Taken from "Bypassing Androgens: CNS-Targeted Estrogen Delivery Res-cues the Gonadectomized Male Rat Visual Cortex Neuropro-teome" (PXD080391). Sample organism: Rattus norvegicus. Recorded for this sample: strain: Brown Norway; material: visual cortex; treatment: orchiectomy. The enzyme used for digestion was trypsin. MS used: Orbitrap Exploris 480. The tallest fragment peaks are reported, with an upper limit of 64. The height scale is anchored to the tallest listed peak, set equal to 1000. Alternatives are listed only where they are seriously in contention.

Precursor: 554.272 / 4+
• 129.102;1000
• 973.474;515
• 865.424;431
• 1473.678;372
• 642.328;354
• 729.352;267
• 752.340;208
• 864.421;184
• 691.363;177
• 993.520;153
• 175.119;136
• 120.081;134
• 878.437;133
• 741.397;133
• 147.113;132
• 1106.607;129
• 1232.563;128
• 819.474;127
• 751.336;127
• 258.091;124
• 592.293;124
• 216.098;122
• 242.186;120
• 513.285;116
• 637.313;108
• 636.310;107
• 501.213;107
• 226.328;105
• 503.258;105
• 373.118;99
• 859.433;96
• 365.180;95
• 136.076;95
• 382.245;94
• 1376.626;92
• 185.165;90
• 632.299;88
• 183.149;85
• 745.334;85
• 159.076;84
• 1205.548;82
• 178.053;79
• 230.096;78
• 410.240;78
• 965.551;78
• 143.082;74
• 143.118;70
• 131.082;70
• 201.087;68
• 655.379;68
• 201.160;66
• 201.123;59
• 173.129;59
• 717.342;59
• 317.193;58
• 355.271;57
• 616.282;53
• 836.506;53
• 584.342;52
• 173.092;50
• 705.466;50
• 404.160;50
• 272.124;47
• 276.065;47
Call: KGPVMEVPC(cam)DKPFPEEQAR
Probability: 99%
Theoretical neutral mass: 2213.0609 Da | Explained intensity: 33% | Bonds covered: 10 of 18 | Source protein: Calcium/calmodulin-dependent protein kinase kinase 1 (Camkk1, P97756) | Species: Rattus norvegicus | Observed mass: 2213.059 Da | Residues the ladder does not order: K1-V4, C9-K11, P12-F13, E16-A18
Fragment assignments:
| m/z | ion |
|---|---|
| 120.081 | Imm-F |
| 175.119 | y(1) |
| 365.180 | y(6)++ |
| 373.118 | int. PC(cam)D |
| 382.245 | b(4) |
| 404.160 | int. C(cam)DK |
| 501.213 | int. PC(cam)DK |
| 503.258 | y(4) |
| 513.285 | b(5) |
| 632.299 | y(5) |
| 642.328 | b(6) |
| 729.352 | y(6) |
| 741.397 | b(7) |
| 745.334 | int. PC(cam)DKPF |
| 973.474 | y(8) |
| 1376.626 | y(11) |
| 1473.678 | y(12) |
Apparently also in the isolation window: LKIDFGDAAR [z=2] - b(2) 242.186, y(3) 317.193, b(3) 355.271, y(6) 636.310, y(7) 751.336, y(8) 864.421